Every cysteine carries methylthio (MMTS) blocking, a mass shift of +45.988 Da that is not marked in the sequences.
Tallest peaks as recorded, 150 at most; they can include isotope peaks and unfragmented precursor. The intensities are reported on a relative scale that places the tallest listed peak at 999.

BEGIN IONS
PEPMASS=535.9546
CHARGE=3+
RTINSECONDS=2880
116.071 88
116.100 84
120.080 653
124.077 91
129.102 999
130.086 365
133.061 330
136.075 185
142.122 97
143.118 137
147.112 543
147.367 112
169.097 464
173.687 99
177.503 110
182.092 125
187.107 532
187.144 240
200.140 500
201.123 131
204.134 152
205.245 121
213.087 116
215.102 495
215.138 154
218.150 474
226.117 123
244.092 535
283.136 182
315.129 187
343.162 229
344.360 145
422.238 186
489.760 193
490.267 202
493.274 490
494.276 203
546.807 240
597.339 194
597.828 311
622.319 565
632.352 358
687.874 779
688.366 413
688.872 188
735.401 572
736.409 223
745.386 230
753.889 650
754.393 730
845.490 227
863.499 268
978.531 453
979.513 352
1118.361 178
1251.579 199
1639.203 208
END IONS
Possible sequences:
- VDQATLDKLEAGFAK (confidence 0.99)
Modified residues: none; Elemental formula: C71H116N18O24; Calculated monoisotopic mass: 1604.8410 Da; Share of listed intensity explained: 70%; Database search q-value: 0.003; Order not shown by the fragments: A4-L6, G12-F13
Fragment ions: imm(F) (120.080), y1-H2O (129.102), y1-NH3 (130.086), y1 (147.112), a2 (187.107), int. TL-CO (187.144), y2-H2O (200.140), y2-NH3 (201.123), b2 (215.102), int. TL (215.138), y2 (218.150), int. DQ (244.092), int. DQA (315.129), b3 (343.162), y4 (422.238), y9 2+ (489.760), y5 (493.274), y5 isotope (494.276), y6 (622.319), y12 2+ (632.352), y13-NH3 2+ (687.874), y7 (735.401), y7 isotope (736.409), y14-NH3 2+ (745.386), y14 2+ (753.889), y14 2+ isotope (754.393), y8-H2O (845.490), y8 (863.499), y9 (978.531)

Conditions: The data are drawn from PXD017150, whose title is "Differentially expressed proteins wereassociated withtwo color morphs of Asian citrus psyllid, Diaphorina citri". Taxon: Diaphorina citri. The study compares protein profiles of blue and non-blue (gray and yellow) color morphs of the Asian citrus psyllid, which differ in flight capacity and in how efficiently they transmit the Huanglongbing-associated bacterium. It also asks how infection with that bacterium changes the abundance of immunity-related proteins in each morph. Digestion protease: trypsin. The spectra were recorded on Q Exactive.